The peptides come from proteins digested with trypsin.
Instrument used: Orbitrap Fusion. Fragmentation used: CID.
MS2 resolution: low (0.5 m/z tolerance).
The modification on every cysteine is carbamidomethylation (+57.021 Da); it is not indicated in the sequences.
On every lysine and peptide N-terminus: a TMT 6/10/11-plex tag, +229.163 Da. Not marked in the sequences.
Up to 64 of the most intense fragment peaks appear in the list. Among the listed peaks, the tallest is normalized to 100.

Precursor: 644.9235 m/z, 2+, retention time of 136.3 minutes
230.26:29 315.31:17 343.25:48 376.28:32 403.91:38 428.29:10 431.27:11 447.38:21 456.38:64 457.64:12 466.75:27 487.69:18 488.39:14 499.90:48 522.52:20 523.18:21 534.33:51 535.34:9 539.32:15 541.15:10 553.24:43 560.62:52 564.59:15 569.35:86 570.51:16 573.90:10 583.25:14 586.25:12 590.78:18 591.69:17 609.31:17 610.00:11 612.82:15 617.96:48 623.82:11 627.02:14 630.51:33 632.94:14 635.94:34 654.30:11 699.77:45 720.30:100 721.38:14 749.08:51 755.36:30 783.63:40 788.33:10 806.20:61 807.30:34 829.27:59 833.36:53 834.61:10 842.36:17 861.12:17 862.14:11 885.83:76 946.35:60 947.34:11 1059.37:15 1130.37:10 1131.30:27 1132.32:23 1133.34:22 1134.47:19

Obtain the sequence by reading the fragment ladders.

Charge 2+ and m/z 644.9235 put the neutral mass of the precursor at 1287.832 Da.

y series, C-terminal end first, starting from the mass of water plus a proton (19.018):
y1 376.28: +357.26 = K(+229.16)
y2 447.38: +71.10 = A
y3 534.33: +86.95 = S
y4 720.30: +185.97 = W
y5 833.36: +113.06 = L/I
y6 946.35: +112.99 = L/I
Gap from the last y ion to MH+: 342.49 = L/I with the terminal +229.16

b-ion ladder, read starting at the N-terminus, from a single proton (1.007):
b1 343.25: +342.24 = L/I with the terminal +229.16
b2 456.38: +113.13 = L/I
b3 569.35: +112.97 = L/I
b4 755.36: +186.01 = W
b5 842.36: +87.00 = S
From the final b ion to the whole peptide (MH+ minus water): 428.47 = a gap that could be A + K(+229.16)

The spectrum matches LLLWSAK, whose calculated mass is 1287.832 Da. The steps do not tell L from I, so the letters chosen there are not shown by the ladders.

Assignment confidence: 99%
Assignments: y4 = 720.30 | b3 = 569.35 | b2 = 456.38 | y6 = 946.35 | y5 = 833.36 | y3 = 534.33 | b1 = 343.25 | prec-H2O++ = 635.94 | y1 = 376.28 | b4 = 755.36 | y2 = 447.38 | a1 = 315.31 | b5 = 842.36 | b3 13C = 570.51 | y4 13C = 721.38 | y6 13C = 947.34 | a2 = 428.29 | y3 13C = 535.34